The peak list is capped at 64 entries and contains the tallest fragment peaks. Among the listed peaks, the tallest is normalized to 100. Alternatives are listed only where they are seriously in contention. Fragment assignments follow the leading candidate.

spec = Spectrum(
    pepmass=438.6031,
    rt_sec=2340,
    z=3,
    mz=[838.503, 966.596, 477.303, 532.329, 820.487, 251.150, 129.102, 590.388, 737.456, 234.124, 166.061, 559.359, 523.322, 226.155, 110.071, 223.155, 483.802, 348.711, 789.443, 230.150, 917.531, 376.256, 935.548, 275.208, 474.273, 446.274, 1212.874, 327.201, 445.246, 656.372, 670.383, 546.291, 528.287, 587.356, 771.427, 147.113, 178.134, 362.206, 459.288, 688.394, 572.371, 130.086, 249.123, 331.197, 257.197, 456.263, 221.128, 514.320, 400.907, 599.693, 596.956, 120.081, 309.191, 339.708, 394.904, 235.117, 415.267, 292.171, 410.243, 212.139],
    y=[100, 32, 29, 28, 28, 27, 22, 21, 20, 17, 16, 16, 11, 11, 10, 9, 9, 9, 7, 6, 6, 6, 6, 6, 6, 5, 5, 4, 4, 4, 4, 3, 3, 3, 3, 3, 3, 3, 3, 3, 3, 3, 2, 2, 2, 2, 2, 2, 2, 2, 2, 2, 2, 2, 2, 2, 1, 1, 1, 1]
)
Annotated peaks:
mz,ion
147.11,y1 +K
275.21,y2 +K
376.26,y3 +T
477.30,y4 +T
590.39,y5 +L
737.46,y6 +F
838.50,y7 +T
966.60,y8 +K
483.80,y8^2
532.33,y9^2 +P
400.91,y10^3 +H
251.15,b2 +IH
129.10,y1-H2O
130.09,y1-NH3
257.20,y2-H2O
459.29,y4-H2O
230.15,y4-H2O^2
572.37,y5-H2O
523.32,y9-H2O^2
410.24,b7-H2O^2
223.16,a2
221.13,int TF-CO
226.16,int PK
235.12,int HP
249.12,int TF
309.19,int PKT-H2O
327.20,int PKT
331.20,int TTK
362.21,int TFL
474.27,int PKTF
587.36,int PKTFL
110.07,immonium H
120.08,immonium F
Possible identities:
* IHPKTFLTTKK (confidence 0.99)
PTMs: none | Chemical formula: C62H104N16O15 | Theoretical neutral mass: 1312.7867 Da | Mass error: +0.6 ppm | Matched intensity: 71% | Bonds covered: 10 of 10 | From protein: Asporin (Aspn, Q99MQ4) | Protein positions: 134-144 | Residues whose order the peaks leave open: none

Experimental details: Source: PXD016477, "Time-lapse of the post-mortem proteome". The origin of the sample is Mus musculus. Dentaries cleaned, crushed, HCl-demineralised; pellet resuspended in ammonium bicarbonate/DTT/urea, trypsin digested; nano-LC C18 120 min gradient on Q Exactive, DDA top-10, label-free spectral counting. Experimental condition: strain: CBB6F1; material: mandible (dentary); genotype: wild type; treatment: post-mortem at 21 °C; time: 24 h post-mortem. Digestion of the proteins employed trypsin. MS used: Q Exactive.